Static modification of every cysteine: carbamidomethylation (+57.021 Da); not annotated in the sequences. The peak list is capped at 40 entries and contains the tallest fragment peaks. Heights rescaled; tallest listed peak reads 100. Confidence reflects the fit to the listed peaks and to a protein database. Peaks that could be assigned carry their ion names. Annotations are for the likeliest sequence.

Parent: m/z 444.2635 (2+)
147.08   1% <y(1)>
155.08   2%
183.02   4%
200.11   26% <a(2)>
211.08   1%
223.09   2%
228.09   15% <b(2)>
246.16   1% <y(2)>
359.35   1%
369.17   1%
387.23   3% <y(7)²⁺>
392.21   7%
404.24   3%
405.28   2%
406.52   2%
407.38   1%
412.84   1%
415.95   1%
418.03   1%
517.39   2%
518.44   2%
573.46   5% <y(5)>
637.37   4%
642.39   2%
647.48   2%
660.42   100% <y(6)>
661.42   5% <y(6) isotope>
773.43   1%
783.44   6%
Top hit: NISDVIVK
How sure: 99%
Mods: none
Error: +0.1 ppm
Matched intensity: 77%
Order not shown by the fragments: D4-I6

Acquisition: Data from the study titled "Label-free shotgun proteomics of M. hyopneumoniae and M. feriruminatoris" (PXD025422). Species in the dataset: Mesomycoplasma hyopneumoniae 232 and Mycoplasma feriruminatoris. The sample: strain: 232; material: cells; medium: Hayflick medium without glucose with 0.5% sodium pyruvate; time: 48 h growth. Cleaved with trypsin. The instrument was LTQ Orbitrap Velos, and the fragmentation method was CID. The fragment scans are low resolution (about ±0.5 m/z).